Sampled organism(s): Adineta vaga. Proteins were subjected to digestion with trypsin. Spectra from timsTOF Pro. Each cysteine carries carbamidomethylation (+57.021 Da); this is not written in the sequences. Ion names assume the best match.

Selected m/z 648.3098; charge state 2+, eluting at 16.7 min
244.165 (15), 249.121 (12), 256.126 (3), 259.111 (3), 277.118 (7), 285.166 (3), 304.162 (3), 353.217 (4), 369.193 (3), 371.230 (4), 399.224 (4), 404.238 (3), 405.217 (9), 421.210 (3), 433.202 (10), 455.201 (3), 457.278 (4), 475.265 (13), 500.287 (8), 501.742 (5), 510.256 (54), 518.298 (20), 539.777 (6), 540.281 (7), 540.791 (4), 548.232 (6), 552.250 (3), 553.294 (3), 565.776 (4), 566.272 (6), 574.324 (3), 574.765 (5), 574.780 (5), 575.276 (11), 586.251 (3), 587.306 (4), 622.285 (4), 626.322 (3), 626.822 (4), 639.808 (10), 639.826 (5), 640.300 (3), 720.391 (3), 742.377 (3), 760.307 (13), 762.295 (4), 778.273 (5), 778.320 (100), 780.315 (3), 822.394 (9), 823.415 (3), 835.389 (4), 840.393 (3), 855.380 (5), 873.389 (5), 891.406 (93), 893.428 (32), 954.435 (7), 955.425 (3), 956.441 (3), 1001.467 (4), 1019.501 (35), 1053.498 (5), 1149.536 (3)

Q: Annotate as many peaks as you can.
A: y2 +ER 304.162 | y3 +E 433.202 | y4 +D 548.232 | y6 +ET 778.320 | y7 +L 891.406 | y8 +K 1019.501 | y8++ 510.256 | y9++ +E 574.780 | b2 +FE 277.118 | b3 +K 405.217 | b4 +L 518.298 | y6-H2O 760.307 | y7-H2O 873.389 | y8-NH3++ 501.742 | y9-H2O++ 565.776 | b2-H2O 259.111 | b4-H2O 500.287 | b9-H2O++ 552.250 | a2 249.121 | internal-EKL-H2O 353.217 | internal-EKL 371.230

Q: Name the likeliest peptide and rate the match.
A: FEKLETDEER - 99%

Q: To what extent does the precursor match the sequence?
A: Computed m/z 648.3093, giving +0.7 ppm error.

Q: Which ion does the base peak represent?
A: The peak at m/z 778.320 is assigned to y6, which represents the last 6 residues (ETDEER), charge 1+.